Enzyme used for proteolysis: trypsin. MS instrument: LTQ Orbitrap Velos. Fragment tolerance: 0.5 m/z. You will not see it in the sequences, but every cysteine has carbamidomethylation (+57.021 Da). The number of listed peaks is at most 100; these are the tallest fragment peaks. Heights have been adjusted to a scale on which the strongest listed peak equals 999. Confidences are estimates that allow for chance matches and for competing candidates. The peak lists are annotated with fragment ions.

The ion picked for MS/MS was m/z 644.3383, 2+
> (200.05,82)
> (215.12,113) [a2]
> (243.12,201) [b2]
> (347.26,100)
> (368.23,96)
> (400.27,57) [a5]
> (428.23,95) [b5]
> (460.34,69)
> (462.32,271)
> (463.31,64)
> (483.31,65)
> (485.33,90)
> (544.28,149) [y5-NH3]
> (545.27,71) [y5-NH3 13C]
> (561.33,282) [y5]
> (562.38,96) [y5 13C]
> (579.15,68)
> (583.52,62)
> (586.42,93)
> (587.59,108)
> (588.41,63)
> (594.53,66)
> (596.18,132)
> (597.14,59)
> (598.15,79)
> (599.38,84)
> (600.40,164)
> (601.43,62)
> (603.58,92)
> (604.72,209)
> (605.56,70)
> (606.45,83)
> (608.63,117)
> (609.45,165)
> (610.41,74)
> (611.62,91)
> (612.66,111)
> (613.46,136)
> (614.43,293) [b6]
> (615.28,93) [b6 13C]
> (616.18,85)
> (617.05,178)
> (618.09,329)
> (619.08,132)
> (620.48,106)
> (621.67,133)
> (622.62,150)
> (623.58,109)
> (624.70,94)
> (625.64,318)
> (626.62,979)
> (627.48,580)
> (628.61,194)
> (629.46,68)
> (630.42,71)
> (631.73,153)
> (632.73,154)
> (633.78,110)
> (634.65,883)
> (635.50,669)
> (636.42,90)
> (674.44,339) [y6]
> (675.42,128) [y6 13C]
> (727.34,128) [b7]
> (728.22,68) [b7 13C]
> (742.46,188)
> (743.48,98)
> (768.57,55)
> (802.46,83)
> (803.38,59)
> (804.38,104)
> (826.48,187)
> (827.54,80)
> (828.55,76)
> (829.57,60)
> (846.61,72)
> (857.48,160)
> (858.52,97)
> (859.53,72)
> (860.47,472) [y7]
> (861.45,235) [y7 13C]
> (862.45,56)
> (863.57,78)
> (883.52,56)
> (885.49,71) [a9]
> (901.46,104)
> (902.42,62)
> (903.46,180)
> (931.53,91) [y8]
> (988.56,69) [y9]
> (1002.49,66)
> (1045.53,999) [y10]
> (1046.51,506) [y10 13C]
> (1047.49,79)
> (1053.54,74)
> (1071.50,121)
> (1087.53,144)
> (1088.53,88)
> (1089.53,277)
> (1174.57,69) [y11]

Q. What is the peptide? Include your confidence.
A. IEGGAWLADTVR (confident)

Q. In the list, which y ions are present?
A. y5, y6, y7, y8, y9, y10 and y11.

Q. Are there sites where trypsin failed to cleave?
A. It has none.

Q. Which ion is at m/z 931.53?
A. What appears at m/z 931.53 is y8, namely the last 8 residues (AWLADTVR), charge 1+.

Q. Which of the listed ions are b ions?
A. b2, b5, b6 and b7.